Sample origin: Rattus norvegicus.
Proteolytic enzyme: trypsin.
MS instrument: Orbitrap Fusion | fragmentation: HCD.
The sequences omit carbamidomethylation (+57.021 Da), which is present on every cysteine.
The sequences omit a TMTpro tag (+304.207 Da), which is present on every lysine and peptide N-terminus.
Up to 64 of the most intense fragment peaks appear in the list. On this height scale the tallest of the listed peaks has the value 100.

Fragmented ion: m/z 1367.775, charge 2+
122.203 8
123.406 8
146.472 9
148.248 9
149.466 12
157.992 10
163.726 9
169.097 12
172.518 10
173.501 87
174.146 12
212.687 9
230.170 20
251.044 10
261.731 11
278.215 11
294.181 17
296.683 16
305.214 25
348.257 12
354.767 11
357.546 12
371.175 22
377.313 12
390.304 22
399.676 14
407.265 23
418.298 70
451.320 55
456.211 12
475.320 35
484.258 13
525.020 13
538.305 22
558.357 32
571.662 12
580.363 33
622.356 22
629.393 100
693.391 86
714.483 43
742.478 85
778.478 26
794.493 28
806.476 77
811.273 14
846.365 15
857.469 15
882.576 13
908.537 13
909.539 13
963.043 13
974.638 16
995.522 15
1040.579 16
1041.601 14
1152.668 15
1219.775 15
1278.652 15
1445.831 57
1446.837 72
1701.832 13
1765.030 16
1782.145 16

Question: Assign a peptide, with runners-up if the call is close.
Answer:
1. IGM[+15.9949]AIPAMAIPPVIMNTLEK, firm

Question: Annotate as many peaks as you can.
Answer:
ion	m/z
y1	451.320
y2	580.363
y4	794.493
y5	908.537
y7	1152.668
y10	1445.831
b1	418.298
b2	475.320
b3	622.356
b4	693.391
b5	806.476
b3-CH4SO	558.357
b4-CH4SO	629.393
b5-CH4SO	742.478
b8-CH4SO	1041.601
a1	390.304
a5	778.478
internal-PPV	294.181
internal-PAMA	371.175
internal-IPPV	407.265
internal-PAMAI	484.258
internal-PPVIM	538.305
tag ion	305.214
y5 iso1	909.539
y10 iso1	1446.837

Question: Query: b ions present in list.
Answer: b1, b2, b3, b4 and b5.

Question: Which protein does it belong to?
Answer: Sideroflexin-3 (Sfxn3, Q9JHY2), residues 233 to 252.

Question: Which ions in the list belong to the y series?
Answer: y1, y2, y4, y5, y7 and y10.